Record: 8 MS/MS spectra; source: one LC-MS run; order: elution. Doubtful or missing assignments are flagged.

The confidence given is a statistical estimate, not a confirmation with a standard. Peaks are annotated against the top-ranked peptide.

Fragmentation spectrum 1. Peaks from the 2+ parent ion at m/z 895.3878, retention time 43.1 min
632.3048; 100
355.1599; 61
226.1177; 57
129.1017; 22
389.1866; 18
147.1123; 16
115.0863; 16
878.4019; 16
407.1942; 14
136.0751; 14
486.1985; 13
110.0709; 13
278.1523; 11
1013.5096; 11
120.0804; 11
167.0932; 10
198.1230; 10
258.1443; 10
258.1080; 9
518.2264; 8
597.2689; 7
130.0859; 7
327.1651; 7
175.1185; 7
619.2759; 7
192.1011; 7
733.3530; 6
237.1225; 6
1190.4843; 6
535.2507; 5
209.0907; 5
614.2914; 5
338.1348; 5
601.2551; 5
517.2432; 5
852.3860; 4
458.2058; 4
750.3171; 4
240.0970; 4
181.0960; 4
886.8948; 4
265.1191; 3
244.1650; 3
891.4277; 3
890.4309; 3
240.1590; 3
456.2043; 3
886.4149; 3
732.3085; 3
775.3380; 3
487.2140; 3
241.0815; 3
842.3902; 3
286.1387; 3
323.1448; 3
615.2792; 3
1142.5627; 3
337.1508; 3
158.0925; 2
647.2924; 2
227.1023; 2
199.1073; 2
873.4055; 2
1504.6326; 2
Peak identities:
| m/z | ion |
|---|---|
| 158.0925 | y1-NH3 |
| 175.1185 | y1 |
| 258.1443 | a2 |
| 286.1387 | b2 |
| 355.1599 | b3-H2O |
| 487.2140 | b5 |
| 842.3902 | b9 |
| 886.8948 | prec-NH3(2+) |
| 1190.4843 | y10 |
| 1504.6326 | y14 |
Match: [+57.0215]-DLSGGLGGQEEEEEQR - very low

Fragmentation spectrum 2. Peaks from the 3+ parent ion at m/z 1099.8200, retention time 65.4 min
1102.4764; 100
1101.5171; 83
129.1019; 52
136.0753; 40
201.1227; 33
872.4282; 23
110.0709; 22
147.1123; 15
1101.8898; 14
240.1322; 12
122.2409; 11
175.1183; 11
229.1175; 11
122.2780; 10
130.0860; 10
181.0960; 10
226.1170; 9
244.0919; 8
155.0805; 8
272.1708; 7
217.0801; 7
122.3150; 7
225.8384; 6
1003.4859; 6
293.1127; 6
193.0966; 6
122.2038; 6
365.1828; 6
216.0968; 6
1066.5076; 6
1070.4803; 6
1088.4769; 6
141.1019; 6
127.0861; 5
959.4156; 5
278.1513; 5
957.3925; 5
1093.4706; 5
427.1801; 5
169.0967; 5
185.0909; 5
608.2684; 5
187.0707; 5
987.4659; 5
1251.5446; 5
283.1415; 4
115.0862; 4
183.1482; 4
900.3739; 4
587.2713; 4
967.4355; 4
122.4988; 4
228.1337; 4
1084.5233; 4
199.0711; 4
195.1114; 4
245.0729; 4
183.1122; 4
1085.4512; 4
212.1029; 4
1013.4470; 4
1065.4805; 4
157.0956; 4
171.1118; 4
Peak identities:
| m/z | ion |
|---|---|
| 129.1019 | y1-H2O |
| 130.0860 | y1-NH3 |
| 136.0753 | Y immonium |
| 147.1123 | y1 |
| 201.1227 | a2 |
| 229.1175 | b2 |
| 278.1513 | y2 |
| 365.1828 | y3 |
| 427.1801 | b4-H2O |
| 608.2684 | y5 |
| 900.3739 | y7 |
| 959.4156 | b8 |
| 967.4355 | y15(2+) |
| 1013.4470 | y8 |
| 1070.4803 | b9-H2O |
| 1088.4769 | b9 |
| 1251.5446 | b10 |
Match: DLTDEEKQEYLNEYEAEK[+57.0215]IEYNESMK - very low; or DLTDEEKQEYLNEYEAEKIE[+57.0215]YNESMK - very low; or DLTDEEKQEYLNEYEAE[+57.0215]KIEYNESMK - very low

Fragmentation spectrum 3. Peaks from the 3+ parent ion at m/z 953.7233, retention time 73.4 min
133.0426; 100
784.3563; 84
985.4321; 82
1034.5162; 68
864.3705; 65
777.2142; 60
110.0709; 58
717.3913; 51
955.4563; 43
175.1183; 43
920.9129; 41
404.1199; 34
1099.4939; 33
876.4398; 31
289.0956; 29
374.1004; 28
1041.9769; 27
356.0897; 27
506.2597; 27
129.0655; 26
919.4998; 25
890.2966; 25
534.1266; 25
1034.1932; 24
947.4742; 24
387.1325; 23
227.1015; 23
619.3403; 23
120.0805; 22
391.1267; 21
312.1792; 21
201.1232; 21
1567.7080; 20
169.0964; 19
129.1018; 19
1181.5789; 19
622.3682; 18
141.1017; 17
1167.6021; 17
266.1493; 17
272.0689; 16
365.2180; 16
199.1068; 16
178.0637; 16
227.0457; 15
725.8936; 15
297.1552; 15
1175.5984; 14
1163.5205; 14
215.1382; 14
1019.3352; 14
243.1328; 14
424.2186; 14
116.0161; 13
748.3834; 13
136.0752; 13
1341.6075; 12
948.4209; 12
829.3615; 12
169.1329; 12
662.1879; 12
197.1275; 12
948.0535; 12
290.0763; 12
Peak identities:
| m/z | ion |
|---|---|
| 110.0709 | H immonium |
| 116.0161 | a1 |
| 120.0805 | F immonium |
| 129.0655 | internal AG |
| 133.0426 | C(cam) immonium |
| 175.1183 | y1 |
| 199.1068 | internal PE-CO |
| 215.1382 | internal IE-CO |
| 227.0457 | b2-H2O |
| 227.1015 | internal PE |
| 243.1328 | internal IE |
| 289.0956 | internal C[+57.0215]Q |
| 312.1792 | y2 |
| 356.0897 | b3-H2O |
| 374.1004 | b3 |
| 387.1325 | internal C[+57.0215]PE |
| 391.1267 | internal TEC[+57.0215] |
| 404.1199 | internal C[+57.0215]QD |
| 506.2597 | y4 |
| 534.1266 | b4 |
| 619.3403 | y5 |
| 662.1879 | b5 |
| 748.3834 | y6 |
| 777.2142 | b6 |
| 784.3563 | y14(2+) |
| 829.3615 | y21(3+) |
| 864.3705 | y15(2+) |
| 876.4398 | y8 |
| 890.2966 | b7 |
| 920.9129 | y16(2+) |
| 947.4742 | y9 |
| 948.0535 | prec-NH3(3+) |
| 985.4321 | y17(2+) |
| 1019.3352 | b8 |
| 1034.5162 | y10 |
| 1041.9769 | y18(2+) |
| 1099.4939 | y19(2+) |
| 1163.5205 | y20(2+) |
| 1181.5789 | y11 |
| 1341.6075 | y12 |
| 1567.7080 | y14 |
Match: C[+39.9949]TEC[+57.0215]QDIELC[+57.0215]PEC[+57.0215]FSAGAEIGHHR - medium

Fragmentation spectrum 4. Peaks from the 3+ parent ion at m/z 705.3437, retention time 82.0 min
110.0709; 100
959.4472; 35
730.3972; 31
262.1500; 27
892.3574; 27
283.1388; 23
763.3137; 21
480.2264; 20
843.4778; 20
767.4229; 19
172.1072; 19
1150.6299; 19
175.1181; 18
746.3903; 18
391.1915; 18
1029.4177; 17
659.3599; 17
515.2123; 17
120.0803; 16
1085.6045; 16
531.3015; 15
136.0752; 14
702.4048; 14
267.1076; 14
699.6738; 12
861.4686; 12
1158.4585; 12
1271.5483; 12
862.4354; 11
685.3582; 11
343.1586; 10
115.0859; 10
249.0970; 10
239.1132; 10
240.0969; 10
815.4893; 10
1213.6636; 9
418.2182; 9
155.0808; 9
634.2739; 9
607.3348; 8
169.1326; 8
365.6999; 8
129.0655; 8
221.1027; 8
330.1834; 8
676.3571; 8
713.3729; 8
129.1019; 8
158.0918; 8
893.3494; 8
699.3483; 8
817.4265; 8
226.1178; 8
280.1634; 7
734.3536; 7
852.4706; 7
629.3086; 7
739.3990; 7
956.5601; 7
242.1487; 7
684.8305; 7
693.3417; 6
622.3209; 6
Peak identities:
| m/z | ion |
|---|---|
| 110.0709 | H immonium |
| 120.0803 | F immonium |
| 158.0918 | y1-NH3 |
| 175.1181 | y1 |
| 239.1132 | internal EH-CO |
| 242.1487 | internal LQ |
| 249.0970 | internal EH-H2O |
| 262.1500 | y2 |
| 267.1076 | internal EH |
| 330.1834 | b5(2+) |
| 365.6999 | b6(2+) |
| 391.1915 | y3 |
| 418.2182 | b3 |
| 515.2123 | y8(2+) |
| 531.3015 | b4 |
| 634.2739 | y5 |
| 659.3599 | b5 |
| 676.3571 | b11(2+) |
| 699.6738 | prec-NH3(3+) |
| 702.4048 | a6 |
| 713.3729 | b6-NH3 |
| 730.3972 | b6 |
| 763.3137 | y6 |
| 815.4893 | a7 |
| 843.4778 | b7 |
| 892.3574 | y7 |
| 956.5601 | b8 |
| 1029.4177 | y8 |
| 1085.6045 | b9 |
| 1158.4585 | y9 |
| 1271.5483 | y10 |
Match: [+43.0058]-RAFLQAILEHEEQDESR - fairly high

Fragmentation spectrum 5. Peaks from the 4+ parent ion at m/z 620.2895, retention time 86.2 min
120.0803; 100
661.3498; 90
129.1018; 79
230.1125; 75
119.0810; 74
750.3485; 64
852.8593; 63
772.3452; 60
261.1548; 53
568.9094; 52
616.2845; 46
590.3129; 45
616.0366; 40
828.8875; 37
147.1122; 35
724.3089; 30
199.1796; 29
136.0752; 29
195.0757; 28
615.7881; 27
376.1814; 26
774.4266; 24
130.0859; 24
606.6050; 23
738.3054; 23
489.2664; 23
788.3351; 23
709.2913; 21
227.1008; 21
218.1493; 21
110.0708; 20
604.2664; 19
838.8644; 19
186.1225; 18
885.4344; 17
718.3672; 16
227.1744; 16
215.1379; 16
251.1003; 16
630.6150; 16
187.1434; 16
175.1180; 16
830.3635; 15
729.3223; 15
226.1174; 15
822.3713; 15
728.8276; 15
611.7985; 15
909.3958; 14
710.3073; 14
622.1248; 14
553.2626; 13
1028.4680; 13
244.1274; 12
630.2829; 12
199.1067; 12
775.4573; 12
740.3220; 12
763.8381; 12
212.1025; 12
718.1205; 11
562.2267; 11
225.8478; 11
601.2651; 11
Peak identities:
| m/z | ion |
|---|---|
| 120.0803 | F immonium |
| 129.1018 | y1-H2O |
| 130.0859 | y1-NH3 |
| 147.1122 | y1 |
| 187.1434 | internal TL-CO |
| 199.1796 | internal LL-CO |
| 212.1025 | b2-H2O |
| 215.1379 | internal TL |
| 227.1744 | internal LL |
| 230.1125 | b2 |
| 244.1274 | y2-NH3 |
| 261.1548 | y2 |
| 376.1814 | y3 |
| 489.2664 | y4 |
| 562.2267 | b5 |
| 590.3129 | y5 |
| 615.7881 | prec-H2O(4+) |
| 616.0366 | prec-NH3(4+) |
| 616.2845 | prec-NH3(4+)+i |
| 661.3498 | y6 |
| 709.2913 | b6 |
| 728.8276 | y13(2+) |
| 763.8381 | y14-NH3(2+) |
| 772.3452 | y14(2+) |
| 774.4266 | y7 |
| 822.3713 | b7 |
| 828.8875 | y15(2+) |
| 885.4344 | y16(2+) |
Match: TQMNSFLLSTASQQEIATLDNK with a calcium ion in place of two protons (+37.947 Da) (unlocalised) - fairly high

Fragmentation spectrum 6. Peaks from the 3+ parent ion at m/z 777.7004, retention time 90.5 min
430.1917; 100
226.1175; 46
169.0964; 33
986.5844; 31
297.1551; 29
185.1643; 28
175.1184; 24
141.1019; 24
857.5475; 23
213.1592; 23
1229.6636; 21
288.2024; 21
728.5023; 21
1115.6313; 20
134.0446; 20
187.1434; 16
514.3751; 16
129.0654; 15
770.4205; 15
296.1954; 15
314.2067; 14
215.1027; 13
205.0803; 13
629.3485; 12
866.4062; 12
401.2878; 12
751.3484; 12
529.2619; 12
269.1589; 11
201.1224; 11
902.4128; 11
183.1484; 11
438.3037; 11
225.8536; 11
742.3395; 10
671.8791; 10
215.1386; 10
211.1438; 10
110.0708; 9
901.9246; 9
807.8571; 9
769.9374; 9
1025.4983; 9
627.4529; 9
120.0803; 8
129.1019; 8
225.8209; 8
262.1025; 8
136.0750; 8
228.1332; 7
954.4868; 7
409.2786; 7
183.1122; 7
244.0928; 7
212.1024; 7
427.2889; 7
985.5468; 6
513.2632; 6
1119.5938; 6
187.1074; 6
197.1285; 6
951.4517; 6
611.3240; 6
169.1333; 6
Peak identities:
| m/z | ion |
|---|---|
| 134.0446 | y1 |
| 185.1643 | a2 |
| 205.0803 | y2 |
| 213.1592 | b2 |
| 226.1175 | internal PAG |
| 244.0928 | y3-H2O |
| 262.1025 | y3 |
| 296.1954 | b3-H2O |
| 297.1551 | internal PAGA |
| 314.2067 | b3 |
| 409.2786 | b4-H2O |
| 427.2889 | b4 |
| 430.1917 | y5 |
| 529.2619 | y6 |
| 629.3485 | b6 |
| 954.4868 | b9 |
Match: IVTISDPNNAGC[+57.0215]SATMVAVPAGAD - fairly high

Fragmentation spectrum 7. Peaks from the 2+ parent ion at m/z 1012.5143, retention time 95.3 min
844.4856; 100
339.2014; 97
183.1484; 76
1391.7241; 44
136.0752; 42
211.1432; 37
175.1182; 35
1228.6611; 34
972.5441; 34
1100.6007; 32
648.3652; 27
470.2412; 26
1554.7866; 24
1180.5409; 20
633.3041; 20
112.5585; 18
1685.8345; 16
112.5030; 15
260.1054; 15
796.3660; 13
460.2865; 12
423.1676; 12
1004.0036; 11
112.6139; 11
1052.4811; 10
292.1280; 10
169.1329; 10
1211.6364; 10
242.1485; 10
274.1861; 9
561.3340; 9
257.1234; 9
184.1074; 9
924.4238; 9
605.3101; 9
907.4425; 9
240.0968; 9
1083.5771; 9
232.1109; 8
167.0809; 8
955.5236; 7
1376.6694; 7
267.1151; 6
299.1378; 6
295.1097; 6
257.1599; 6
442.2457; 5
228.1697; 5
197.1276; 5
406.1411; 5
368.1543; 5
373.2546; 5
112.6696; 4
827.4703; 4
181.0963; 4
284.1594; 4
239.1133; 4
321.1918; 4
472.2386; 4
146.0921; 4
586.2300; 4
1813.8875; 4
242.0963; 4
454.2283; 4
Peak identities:
| m/z | ion |
|---|---|
| 136.0752 | Y immonium |
| 169.1329 | internal PV-CO |
| 175.1182 | y1 |
| 183.1484 | a2 |
| 197.1276 | internal PV |
| 211.1432 | b2 |
| 232.1109 | internal QM-CO |
| 242.1485 | internal IQ |
| 257.1234 | internal QQ |
| 257.1599 | y2-NH3 |
| 260.1054 | internal QM |
| 267.1151 | internal MY-CO |
| 274.1861 | y2 |
| 284.1594 | internal PVS |
| 292.1280 | internal YQ |
| 295.1097 | internal MY |
| 321.1918 | b3-H2O |
| 339.2014 | b3 |
| 373.2546 | y3 |
| 423.1676 | internal QMY |
| 442.2457 | a4 |
| 460.2865 | y4 |
| 470.2412 | b4 |
| 472.2386 | internal PVSTS |
| 561.3340 | y5 |
| 586.2300 | internal QMYY |
| 605.3101 | a5 |
| 633.3041 | b5 |
| 648.3652 | y6 |
| 796.3660 | b6 |
| 844.4856 | y8 |
| 907.4425 | y15(2+) |
| 924.4238 | b7 |
| 955.5236 | y9-NH3 |
| 972.5441 | y9 |
| 1004.0036 | prec-NH3(2+) |
| 1052.4811 | b8 |
| 1083.5771 | y10-NH3 |
| 1100.6007 | y10 |
| 1180.5409 | b9 |
| 1211.6364 | y11-NH3 |
| 1228.6611 | y11 |
| 1376.6694 | b11 |
| 1391.7241 | y12 |
| 1554.7866 | y13 |
| 1685.8345 | y14 |
| 1813.8875 | y15 |
Match: PIQMYYQQQPVSTSVVR - high

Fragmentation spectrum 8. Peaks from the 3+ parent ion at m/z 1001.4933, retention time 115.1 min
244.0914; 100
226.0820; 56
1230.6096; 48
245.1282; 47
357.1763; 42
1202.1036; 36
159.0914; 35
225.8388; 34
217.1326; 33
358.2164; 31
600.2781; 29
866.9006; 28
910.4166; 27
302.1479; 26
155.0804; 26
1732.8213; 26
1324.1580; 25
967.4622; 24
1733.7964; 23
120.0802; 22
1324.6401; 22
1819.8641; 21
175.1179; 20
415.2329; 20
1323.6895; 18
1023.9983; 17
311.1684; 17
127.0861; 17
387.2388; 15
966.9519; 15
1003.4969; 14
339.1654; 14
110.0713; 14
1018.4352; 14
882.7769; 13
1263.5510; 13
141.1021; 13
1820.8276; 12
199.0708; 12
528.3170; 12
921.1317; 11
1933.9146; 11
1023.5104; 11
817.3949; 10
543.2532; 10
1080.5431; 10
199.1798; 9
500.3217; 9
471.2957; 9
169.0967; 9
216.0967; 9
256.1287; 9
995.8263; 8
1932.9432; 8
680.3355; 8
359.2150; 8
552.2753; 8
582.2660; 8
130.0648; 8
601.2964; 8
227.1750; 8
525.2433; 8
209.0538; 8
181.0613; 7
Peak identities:
| m/z | ion |
|---|---|
| 110.0713 | H immonium |
| 120.0802 | F immonium |
| 127.0861 | internal GP-CO |
| 141.1021 | internal PA-CO |
| 155.0804 | internal GP |
| 159.0914 | W immonium |
| 169.0967 | internal PA |
| 175.1179 | y1 |
| 199.1798 | internal LI-CO |
| 216.0967 | a2 |
| 217.1326 | internal PF-CO |
| 226.0820 | b2-H2O |
| 227.1750 | internal LI |
| 244.0914 | b2 |
| 245.1282 | internal PF |
| 256.1287 | internal SPA |
| 302.1479 | internal GPF |
| 339.1654 | b3-H2O |
| 357.1763 | b3 |
| 415.2329 | internal GPFL |
| 471.2957 | internal PFLI |
| 525.2433 | b4-H2O |
| 543.2532 | b4 |
| 552.2753 | y4 |
| 582.2660 | b5-H2O |
| 600.2781 | b5 |
| 680.3355 | y5 |
| 817.3949 | y6 |
| 866.9006 | y14(2+) |
| 882.7769 | y22(3+) |
| 910.4166 | y15(2+) |
| 966.9519 | y16(2+) |
| 967.4622 | y16(2+)+i |
| 995.8263 | prec-NH3(3+) |
| 1018.4352 | y7-NH3 |
| 1023.5104 | y17(2+) |
| 1202.1036 | y20(2+) |
| 1230.6096 | y21(2+) |
| 1263.5510 | y9 |
| 1732.8213 | y14 |
| 1819.8641 | y15 |
| 1932.9432 | y16 |
Match: ENIWGPFLIISPASTLNNW[+31.9898]HQEFTR - fairly high

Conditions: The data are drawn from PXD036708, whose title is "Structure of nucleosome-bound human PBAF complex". Species: Homo sapiens. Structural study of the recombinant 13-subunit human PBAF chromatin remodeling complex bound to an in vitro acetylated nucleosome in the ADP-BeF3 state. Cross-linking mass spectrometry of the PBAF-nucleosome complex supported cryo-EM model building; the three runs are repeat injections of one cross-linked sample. Sample details: strain: Expi293F; material: purified recombinant PBAF complex bound to acetylated nucleosome; treatment: DSS cross-linking with ADP-BeF3. Enzyme: trypsin. Fragmentation by HCD; spectra measured on Q Exactive.